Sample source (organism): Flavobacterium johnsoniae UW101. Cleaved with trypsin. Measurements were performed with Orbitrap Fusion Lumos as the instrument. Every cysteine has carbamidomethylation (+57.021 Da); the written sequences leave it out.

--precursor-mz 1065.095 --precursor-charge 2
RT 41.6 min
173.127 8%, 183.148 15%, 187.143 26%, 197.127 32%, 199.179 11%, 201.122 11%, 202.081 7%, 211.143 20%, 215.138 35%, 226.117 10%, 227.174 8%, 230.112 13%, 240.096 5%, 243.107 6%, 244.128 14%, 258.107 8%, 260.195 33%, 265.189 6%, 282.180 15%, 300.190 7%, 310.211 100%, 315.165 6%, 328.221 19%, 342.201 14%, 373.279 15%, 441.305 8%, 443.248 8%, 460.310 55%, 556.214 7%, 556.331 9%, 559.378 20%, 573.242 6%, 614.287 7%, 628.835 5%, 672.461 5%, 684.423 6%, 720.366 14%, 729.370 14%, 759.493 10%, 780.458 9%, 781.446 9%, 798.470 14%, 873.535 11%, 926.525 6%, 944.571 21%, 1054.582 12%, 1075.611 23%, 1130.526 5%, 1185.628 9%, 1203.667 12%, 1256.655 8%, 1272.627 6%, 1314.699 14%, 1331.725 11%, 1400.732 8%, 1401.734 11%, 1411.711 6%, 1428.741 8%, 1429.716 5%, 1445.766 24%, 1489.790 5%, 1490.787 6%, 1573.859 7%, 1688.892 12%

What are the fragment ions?
- 260.20: y2 +LK
- 373.28: y3 +L
- 460.31: y4 +S
- 559.38: y5 +V
- 672.46: y6 +L
- 759.49: y7 +S
- 873.54: y8 +N
- 944.57: y9 +A
- 1075.61: y10 +M
- 1203.67: y11 +Q
- 1331.73: y12 +Q
- 1445.77: y13 +N
- 1573.86: y14 +K
- 1688.89: y15 +D
- 215.14: b2 +IT
- 328.22: b3 +L
- 441.31: b4 +L
- 556.33: b5 +D
- 684.42: b6 +K
- 798.47: b7 +N
- 926.53: b8 +Q
- 1054.58: b9 +Q
- 1185.63: b10 +M
- 1256.66: b11 +A
- 628.84: b11++
- 729.37: b13++ +NS
- 1314.70: y12-NH3
- 1428.74: y13-NH3
- 197.13: b2-H2O
- 310.21: b3-H2O
- 780.46: b7-H2O
- 781.45: b7-NH3
- 720.37: b13-H2O++
- 187.14: a2
- 173.13: internal SL-CO
- 199.18: internal LL-CO
- 201.12: internal SL
- 202.08: internal NS
- 227.17: internal LL
- 243.11: internal NQ
- 244.13: internal DK
- 282.18: internal SLV-H2O
- 300.19: internal SLV
- 315.17: internal NSL
- 342.20: internal LLD
- 443.25: internal TLLD

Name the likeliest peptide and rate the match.
ITLLDKNQQMANSLVSLLK (99%)

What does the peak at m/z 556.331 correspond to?
m/z: 556.331 | Ion: b5 | Description: the first 5 residues (ITLLD), charge 1+

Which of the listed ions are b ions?
b2, b3, b4, b5, b6, b7, b8, b9, b10, b11 and b13.

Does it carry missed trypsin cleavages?
1 missed: after K6.

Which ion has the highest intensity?
Peak at m/z 310.211, assigned b3-H2O: the first 3 residues (ITL), charge 1+ after loss of water.